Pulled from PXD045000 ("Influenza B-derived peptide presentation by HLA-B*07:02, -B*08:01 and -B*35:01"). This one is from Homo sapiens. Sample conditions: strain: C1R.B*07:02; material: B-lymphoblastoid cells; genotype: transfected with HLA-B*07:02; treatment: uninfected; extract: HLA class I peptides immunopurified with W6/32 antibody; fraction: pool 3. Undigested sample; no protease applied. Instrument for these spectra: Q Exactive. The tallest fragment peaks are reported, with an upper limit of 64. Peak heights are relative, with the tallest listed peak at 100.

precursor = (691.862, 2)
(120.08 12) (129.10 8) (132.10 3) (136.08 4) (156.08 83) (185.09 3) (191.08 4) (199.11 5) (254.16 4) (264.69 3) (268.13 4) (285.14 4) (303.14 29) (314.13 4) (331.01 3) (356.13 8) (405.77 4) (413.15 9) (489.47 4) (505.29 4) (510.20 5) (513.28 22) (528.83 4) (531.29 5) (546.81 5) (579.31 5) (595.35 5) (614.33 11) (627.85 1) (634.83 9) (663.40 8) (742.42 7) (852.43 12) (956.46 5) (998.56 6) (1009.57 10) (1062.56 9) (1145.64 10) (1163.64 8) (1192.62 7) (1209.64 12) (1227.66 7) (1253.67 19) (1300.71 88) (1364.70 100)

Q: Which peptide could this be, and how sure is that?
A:
* EPM[+15.9949]GPLKTPLFH, confident

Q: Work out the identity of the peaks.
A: 120.08 immonium F | 156.08 y1 | 199.11 a2 | 285.14 y2-H2O | 303.14 y2 | 356.13 b3-H2O | 413.15 b4-H2O | 505.29 y9²⁺ | 510.20 b5-H2O | 513.28 y4 | 614.33 y5 | 742.42 y6 | 852.43 b8-H2O | 1009.57 y9 | 1062.56 b10-H2O | 1163.64 b11-CH4SO | 1209.64 b11-H2O | 1227.66 b11 | 1253.67 y11

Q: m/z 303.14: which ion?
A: m/z 303.14 is identified as y2, representing the last 2 residues (FH), charge 1+.

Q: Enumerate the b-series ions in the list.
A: b11.

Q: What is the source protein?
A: Semaphorin-7A (SEMA7A, O75326), residues 392 to 403.

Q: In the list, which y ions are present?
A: y1, y2, y4, y5, y6, y9 and y11.